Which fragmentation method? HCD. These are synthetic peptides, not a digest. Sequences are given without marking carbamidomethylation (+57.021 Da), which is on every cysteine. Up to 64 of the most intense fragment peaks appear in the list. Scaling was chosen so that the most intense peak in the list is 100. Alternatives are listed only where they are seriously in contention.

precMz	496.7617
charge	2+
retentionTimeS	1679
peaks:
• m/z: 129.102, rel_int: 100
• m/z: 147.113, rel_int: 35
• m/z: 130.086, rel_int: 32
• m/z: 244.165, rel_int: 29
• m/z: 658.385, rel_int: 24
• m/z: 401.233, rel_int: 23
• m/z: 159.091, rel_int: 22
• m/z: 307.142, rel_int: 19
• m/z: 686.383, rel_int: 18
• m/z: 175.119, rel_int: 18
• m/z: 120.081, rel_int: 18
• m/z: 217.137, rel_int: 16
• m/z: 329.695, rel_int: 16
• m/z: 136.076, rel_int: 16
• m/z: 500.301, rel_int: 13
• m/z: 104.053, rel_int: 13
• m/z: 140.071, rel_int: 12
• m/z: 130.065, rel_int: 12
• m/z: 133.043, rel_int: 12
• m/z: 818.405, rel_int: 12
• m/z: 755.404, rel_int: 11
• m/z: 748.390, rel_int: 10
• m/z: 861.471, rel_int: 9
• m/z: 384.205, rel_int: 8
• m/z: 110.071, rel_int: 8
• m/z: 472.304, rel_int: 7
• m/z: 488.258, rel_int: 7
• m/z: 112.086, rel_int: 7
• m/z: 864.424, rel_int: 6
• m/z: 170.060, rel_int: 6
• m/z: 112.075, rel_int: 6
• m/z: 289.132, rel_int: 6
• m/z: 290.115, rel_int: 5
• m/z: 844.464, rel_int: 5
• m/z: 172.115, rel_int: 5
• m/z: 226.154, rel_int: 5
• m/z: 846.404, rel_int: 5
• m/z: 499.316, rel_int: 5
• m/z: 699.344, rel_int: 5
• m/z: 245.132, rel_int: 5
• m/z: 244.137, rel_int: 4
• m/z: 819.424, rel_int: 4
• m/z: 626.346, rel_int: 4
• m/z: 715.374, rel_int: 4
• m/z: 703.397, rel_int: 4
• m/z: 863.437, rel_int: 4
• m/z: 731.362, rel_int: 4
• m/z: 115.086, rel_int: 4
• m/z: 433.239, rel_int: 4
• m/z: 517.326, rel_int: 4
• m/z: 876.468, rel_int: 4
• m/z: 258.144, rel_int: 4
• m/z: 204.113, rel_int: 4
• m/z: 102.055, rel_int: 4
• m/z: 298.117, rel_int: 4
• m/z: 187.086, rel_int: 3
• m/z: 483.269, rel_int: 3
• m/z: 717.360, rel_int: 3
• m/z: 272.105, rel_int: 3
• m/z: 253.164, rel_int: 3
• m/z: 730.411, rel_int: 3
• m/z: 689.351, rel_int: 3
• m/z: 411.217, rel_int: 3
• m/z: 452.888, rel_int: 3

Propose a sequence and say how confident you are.
MLRVWCK (prob. 99%)

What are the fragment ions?
ion	m/z
M immonium	104.053
R-NH3 immonium	112.086
y1-H2O	129.102
y1-NH3	130.086
C(cam) immonium	133.043
y1	147.113
W immonium	159.091
a2	217.137
b2	245.132
y2-H2O	289.132
y2-NH3	290.115
y2	307.142
b3-NH3	384.205
b3	401.233
a4	472.304
b4-NH3	483.269
b4	500.301
a5	658.385
b5	686.383
y5-NH3	731.362
y5	748.390
b6	846.404
y6	861.471

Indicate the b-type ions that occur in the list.
b2, b3, b4, b5 and b6.